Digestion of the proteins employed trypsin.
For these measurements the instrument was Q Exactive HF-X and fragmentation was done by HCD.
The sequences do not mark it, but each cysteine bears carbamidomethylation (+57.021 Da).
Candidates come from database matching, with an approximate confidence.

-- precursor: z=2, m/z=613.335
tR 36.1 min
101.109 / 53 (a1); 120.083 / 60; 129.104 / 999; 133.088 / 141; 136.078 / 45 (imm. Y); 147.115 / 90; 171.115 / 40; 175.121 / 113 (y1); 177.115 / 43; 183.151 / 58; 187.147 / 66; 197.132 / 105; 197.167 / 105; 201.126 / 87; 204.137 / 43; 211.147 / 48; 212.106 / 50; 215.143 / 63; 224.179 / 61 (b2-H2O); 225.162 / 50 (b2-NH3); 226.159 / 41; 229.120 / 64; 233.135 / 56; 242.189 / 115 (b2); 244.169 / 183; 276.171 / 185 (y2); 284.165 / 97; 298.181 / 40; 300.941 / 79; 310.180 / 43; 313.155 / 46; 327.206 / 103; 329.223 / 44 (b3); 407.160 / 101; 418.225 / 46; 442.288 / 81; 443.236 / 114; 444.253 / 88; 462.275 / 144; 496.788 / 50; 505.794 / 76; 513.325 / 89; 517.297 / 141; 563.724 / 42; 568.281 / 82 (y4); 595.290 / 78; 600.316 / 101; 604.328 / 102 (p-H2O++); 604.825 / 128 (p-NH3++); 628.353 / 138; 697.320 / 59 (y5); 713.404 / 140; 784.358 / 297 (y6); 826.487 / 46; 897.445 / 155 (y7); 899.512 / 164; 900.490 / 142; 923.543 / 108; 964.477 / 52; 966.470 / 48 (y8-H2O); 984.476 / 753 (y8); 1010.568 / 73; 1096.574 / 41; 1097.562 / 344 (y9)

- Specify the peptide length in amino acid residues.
  The peptide is 10 residues long.

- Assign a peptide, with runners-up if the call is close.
  KLSISEYETR (confidence 99%)
Likely also present: LTSPIISTHAGK/2 at m/z 612.86, with y1 = 147.115; y2 = 204.137; b2 = 215.143; y6 = 600.316; y7 = 713.404; y8 = 826.487; y9 = 923.543